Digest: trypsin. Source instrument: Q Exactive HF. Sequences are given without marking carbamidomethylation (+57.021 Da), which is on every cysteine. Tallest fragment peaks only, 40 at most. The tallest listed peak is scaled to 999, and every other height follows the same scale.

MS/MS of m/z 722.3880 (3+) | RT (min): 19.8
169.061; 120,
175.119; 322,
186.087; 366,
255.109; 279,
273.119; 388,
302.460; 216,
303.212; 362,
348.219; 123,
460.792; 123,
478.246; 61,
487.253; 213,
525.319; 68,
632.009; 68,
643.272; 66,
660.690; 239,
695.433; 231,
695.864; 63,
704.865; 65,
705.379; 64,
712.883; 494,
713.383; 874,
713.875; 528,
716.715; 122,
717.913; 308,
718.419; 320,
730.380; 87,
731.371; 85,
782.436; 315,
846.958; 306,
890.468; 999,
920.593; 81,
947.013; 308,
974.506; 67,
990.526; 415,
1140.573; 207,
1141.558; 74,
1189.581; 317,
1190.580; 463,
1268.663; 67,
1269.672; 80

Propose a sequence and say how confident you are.
ANSLSEEGAKEEPKPVARPR
Confidence: 90%

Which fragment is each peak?
y16++	890.468
y18++	990.526
b3	273.119
b2	186.087
y1	175.119
y13++ isotope	718.419
y14++	782.436
y13++	717.913
y17++	947.013
y15++	846.958
b3-H2O	255.109
y18+++	660.690
y6	695.433
y6++	348.219
y8++	460.792
p-NH3+++	716.715
b2-NH3	169.061
y9++	525.319